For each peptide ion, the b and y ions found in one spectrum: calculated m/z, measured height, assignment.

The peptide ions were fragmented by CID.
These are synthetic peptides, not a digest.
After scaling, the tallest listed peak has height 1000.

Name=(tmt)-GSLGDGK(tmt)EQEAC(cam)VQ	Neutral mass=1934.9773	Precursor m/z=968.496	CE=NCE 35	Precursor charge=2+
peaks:
287.192 [20] b1
374.224 [10] b2
477.213 [10] y4
487.308 [70] b3
544.329 [30] b4
601.843 [70] b8++
639.321 [30] y9++
659.356 [1000] b5
665.872 [90] b9++
716.378 [70] b6
730.393 [430] b10++
765.912 [250] b11++
825.404 [60] y13++
845.927 [770] b12++
863.356 [90] y7
895.461 [770] b13++
1073.635 [40] b7
1202.678 [30] b8
1277.636 [700] y9
1330.737 [40] b9
1449.684 [30] y11
1530.816 [40] b11
1562.768 [10] y12

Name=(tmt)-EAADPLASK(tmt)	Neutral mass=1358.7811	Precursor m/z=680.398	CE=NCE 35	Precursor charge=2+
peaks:
359.213 [50] b1
376.276 [40] y1
430.250 [50] b2
463.308 [80] y2
501.287 [50] b3
534.345 [60] y3
616.314 [940] b4
647.429 [30] y4
744.482 [1000] y5
826.451 [30] b6
859.509 [50] y6
897.488 [30] b7
930.546 [40] y7
984.520 [20] b8
1001.583 [50] y8

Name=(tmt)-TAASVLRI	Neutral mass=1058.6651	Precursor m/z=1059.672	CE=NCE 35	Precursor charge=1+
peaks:
331.218 [60] b1
401.287 [30] y3
402.255 [180] b2
473.292 [300] b3
500.355 [30] y4
560.324 [560] b4
587.388 [50] y5
658.425 [80] y6
659.393 [770] b5
729.462 [90] y7
772.477 [880] b6
928.578 [1000] b7